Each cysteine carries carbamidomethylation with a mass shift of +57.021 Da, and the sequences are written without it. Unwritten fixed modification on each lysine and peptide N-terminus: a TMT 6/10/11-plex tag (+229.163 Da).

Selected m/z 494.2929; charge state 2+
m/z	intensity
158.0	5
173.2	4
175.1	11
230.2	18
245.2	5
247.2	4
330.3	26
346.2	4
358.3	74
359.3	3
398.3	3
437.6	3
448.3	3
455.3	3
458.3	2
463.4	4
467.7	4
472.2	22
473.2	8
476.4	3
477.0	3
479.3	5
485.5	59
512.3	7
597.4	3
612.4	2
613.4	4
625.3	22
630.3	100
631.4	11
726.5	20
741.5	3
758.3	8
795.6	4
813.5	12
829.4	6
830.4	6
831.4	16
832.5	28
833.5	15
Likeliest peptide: QPGLTSR
P(correct): 99%
Formula: C39[13C]4H75N12[15N]O13; Precursor error: +0.1 ppm; Explained intensity: 70%; Bond coverage: 6 of 6; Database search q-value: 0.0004; Taxon: Paratrimastix pyriformis; Precursor neutral mass: 986.571 Da; Stretches of unproven order: none
Annotated peaks:
  158.0 y1-NH3
  175.1 y1
  245.2 y2-NH3
  330.3 a1
  346.2 y3-NH3
  358.3 b1
  359.3 b1 isotope
  455.3 b2
  458.3 y4-H2O
  476.4 y4
  485.5 parent-H2O 2+
  512.3 b3
  597.4 a4
  612.4 y6-H2O
  613.4 y6-NH3
  625.3 b4
  630.3 y6
  631.4 y6 isotope
  726.5 b5
  795.6 b6-H2O
  813.5 b6

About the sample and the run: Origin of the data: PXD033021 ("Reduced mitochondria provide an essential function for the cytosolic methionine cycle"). Organism: Paratrimastix pyriformis. Sample conditions: material: cells; tmt channels: differential centrifugation subcellular fractions (LOPIT). The digestion used trypsin. The instrument in this experiment was Orbitrap Fusion; ions were fragmented by CID. Expect fragment mass errors of up to 0.5 m/z.